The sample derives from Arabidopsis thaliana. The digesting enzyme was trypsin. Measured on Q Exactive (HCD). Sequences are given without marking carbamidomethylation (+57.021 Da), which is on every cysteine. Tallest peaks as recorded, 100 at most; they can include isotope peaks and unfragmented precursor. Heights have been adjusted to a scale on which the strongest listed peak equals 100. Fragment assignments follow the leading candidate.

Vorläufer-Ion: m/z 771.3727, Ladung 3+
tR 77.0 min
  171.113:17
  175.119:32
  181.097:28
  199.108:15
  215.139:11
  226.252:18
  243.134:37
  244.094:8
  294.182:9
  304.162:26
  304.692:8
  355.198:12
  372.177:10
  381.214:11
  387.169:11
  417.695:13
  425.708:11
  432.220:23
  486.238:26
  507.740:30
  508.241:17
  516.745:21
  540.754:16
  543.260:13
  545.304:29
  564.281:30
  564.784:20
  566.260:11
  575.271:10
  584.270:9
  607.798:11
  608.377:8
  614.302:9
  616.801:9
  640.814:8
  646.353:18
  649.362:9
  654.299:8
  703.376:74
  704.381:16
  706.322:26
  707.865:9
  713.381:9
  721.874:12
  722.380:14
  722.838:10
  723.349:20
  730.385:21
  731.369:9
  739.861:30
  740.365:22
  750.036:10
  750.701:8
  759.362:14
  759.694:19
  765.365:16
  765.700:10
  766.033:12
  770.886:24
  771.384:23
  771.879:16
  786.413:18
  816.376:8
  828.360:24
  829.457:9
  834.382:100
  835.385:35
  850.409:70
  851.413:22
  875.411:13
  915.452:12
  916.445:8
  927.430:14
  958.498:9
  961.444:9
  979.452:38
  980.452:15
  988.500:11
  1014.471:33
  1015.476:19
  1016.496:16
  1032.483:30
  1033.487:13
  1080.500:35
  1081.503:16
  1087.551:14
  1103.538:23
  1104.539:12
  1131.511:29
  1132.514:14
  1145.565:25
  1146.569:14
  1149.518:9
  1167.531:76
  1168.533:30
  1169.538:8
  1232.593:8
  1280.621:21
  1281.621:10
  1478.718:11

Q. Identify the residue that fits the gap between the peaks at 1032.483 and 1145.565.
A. The match is leucine or isoleucine (L/I): gap 113.082, residue mass 113.084.

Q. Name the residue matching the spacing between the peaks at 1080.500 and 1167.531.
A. Delta = 87.031; match: serine (S) (residue mass 87.032).

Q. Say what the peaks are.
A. 171.113 = internal AV, 175.119 = y1, 181.097 = internal PT-H2O, 199.108 = internal PT, 215.139 = internal TL, 304.162 = y2, 355.198 = internal PSAV, 387.169 = b4, 425.708 = y7++, 432.220 = y3, 486.238 = b5, 540.754 = y9++, 543.260 = b6, 545.304 = y4, 584.270 = y10++, 640.814 = y11++, 646.353 = y5, 703.376 = y6, 704.381 = y6 M+1, 706.322 = b7, 707.865 = y13-CH4SO++, 739.861 = y13++, 740.365 = y13++ M+1, 750.036 = precursor-CH4SO+++, 765.365 = precursor-H2O+++, 765.700 = precursor-H2O+++ M+1, 766.033 = precursor-H2O+++ M+2, 786.413 = y7-CH4SO, 816.376 = b8-H2O, 834.382 = b8, 835.385 = b8 M+1, 850.409 = y7, 851.413 = y7 M+1, 915.452 = y8-CH4SO, 961.444 = y8-H2O, 979.452 = y8, 980.452 = y8 M+1, 1014.471 = b10-H2O, 1015.476 = b10-H2O M+1, 1016.496 = y9-CH4SO, 1032.483 = b10, 1033.487 = b10 M+1, 1080.500 = y9, 1081.503 = y9 M+1, 1103.538 = y10-CH4SO, 1104.539 = y10-CH4SO M+1, 1145.565 = b11, 1146.569 = b11 M+1, 1149.518 = y10-H2O, 1167.531 = y10, 1168.533 = y10 M+1, 1169.538 = y10 M+2, 1232.593 = b12, 1280.621 = y11, 1281.621 = y11 M+1, 1478.718 = y13

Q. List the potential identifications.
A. MPSAVGYQPTLSTEM(+15.99)GTLQER
P(correct): 0.98
Lower-ranked matches: -

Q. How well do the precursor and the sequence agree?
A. The theoretical value, m/z 771.3681, yields a relative error of +6.0 ppm.

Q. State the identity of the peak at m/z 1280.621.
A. Ion: y11. m/z: 1280.621. Corresponds to the last 11 residues (LSTEMGTLQER), charge 1+.